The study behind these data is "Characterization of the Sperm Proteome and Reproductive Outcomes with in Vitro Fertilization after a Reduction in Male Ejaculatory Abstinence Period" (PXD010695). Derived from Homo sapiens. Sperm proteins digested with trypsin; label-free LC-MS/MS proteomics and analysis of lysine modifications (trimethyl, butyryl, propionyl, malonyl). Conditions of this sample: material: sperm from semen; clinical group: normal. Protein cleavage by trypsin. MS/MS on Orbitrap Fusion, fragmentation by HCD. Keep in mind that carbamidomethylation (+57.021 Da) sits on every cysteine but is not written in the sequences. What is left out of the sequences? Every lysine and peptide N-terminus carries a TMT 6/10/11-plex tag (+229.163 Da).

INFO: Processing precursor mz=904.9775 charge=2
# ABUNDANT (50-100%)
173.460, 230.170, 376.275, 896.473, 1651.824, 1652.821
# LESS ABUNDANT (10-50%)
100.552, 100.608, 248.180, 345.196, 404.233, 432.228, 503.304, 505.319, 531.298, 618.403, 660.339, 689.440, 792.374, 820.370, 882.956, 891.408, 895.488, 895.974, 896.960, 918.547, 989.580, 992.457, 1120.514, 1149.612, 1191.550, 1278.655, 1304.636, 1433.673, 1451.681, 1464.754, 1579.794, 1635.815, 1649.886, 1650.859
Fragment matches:
mz,ion
376.275,y1
505.319,y2
618.403,y3
689.440,y4
918.547,y6
989.580,y7
1149.612,y8
1278.655,y9
1464.754,y11
345.196,b1
432.228,b2
531.298,b3
660.339,b4
820.370,b5
891.408,b6
992.457,b7
1120.514,b8
1191.550,b9
1304.636,b10
1433.673,b11
404.233,a2
503.304,a3
792.374,a5
895.974,precursor-H2O++
230.170,intact tag
896.473,precursor-H2O++ M+1
Suggested sequence: DSVECATQALEK
Match confidence: secure, 99%
PTMs: only the fixed ones
Calculated monoisotopic mass: 1807.9392 Da
Share of listed intensity explained: 71%
Bonds covered: 11 of 11
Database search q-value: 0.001
Organism: Homo sapiens
Cleavage: one end was not made by the enzyme
Residues the ladder does not order: none